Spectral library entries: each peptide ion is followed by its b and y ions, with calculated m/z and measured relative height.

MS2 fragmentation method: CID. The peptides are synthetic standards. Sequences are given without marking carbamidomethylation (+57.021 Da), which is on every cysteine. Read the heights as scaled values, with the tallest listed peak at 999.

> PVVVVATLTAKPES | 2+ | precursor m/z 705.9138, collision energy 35
296.197 90 b3
332.145 959 y3
395.265 100 b4
460.240 380 y4
494.334 110 b5
531.277 250 y5
540.345 30 b11++
565.371 150 b6
588.871 40 b12++
607.853 10 y12++
632.325 400 y6
653.392 170 b13++
666.419 110 b7
745.409 130 y7
779.503 170 b8
846.457 180 y8
880.550 190 b9
917.494 220 y9
951.587 370 b10
1016.562 140 y10
1079.682 999 b11
1115.631 70 y11
1214.699 70 y12

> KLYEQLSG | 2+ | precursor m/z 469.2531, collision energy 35
163.071 131 y2
242.186 40 b2
276.155 61 y3
331.679 10 b5++
388.221 81 b6++
404.214 363 y4
405.250 222 b3
431.737 999 b7++
533.257 71 y5
534.292 91 b4
662.351 141 b5
696.320 50 y6
775.435 454 b6
809.404 71 y7
862.467 20 b7

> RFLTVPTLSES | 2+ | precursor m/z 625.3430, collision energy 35
235.092 20 y2
304.177 50 b2
322.124 70 y3
417.261 40 b3
435.209 50 y4
464.784 70 b8++
508.300 60 b9++
518.309 80 b4
536.256 20 y5
572.822 430 b10++
617.377 999 b5
633.309 779 y6
714.430 10 b6
732.377 70 y7
815.477 90 b7
833.425 30 y8
928.561 340 b8
1015.594 140 b9

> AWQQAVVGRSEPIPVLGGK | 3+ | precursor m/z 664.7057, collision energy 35
258.124 110 b2
285.684 10 y6++
374.240 10 y4
386.182 60 b3
390.753 200 y8++
473.308 30 y5
498.772 150 b9++
514.241 50 b4
542.288 90 b10++
570.361 190 y6
576.840 110 y11++
585.278 170 b5
605.351 509 y12++
606.810 909 b11++
655.336 280 b12++
683.445 20 y7
684.346 80 b6
704.420 480 y14++
711.878 100 b13++
739.938 330 y15++
780.498 889 y8
783.415 170 b7
803.967 589 y16++
809.939 10 b15++
840.436 60 b8
866.481 90 b16++
867.997 999 y17++
909.540 40 y9
996.572 130 y10
1083.569 10 b10
1212.612 100 b11

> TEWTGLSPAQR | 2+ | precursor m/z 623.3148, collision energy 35
231.098 100 b2
303.178 20 y2
364.706 20 y7++
417.177 150 b3
471.267 689 y4
508.270 899 y9++
518.225 230 b4
558.299 999 y5
572.791 10 y10++
575.246 100 b5
671.383 250 y6
688.330 440 b6
728.405 649 y7
775.362 310 b7
829.453 490 y8
872.415 10 b8
943.452 20 b9
1015.532 320 y9
1071.510 50 b10